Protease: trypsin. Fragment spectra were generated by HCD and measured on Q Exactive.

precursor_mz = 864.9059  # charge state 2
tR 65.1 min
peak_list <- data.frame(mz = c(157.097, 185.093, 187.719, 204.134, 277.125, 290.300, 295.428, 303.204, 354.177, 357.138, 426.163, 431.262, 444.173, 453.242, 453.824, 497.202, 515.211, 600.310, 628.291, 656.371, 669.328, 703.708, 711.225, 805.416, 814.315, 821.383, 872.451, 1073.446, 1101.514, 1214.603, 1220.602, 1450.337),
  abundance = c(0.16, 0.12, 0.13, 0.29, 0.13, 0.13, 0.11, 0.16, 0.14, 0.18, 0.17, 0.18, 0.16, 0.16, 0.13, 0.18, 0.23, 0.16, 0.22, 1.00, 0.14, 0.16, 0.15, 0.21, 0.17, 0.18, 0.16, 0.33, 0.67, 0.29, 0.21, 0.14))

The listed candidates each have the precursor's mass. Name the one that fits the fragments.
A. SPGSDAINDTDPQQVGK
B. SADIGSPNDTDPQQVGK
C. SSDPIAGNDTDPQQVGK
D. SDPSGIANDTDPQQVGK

Answer: A

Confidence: 99%
Ion assignments: a2 (157.097) | b2 (185.093) | y2 (204.134) | y3 (303.204) | internal-PQQ (354.177) | internal-PGSD (357.138) | b5-18 (426.163) | y4 (431.262) | b5 (444.173) | b6-18 (497.202) | b6 (515.211) | b7 (628.291) | y6 (656.371) | y16^2+ (821.383) | y8 (872.451) | b11 (1073.446) | y10 (1101.514) | y11 (1214.603)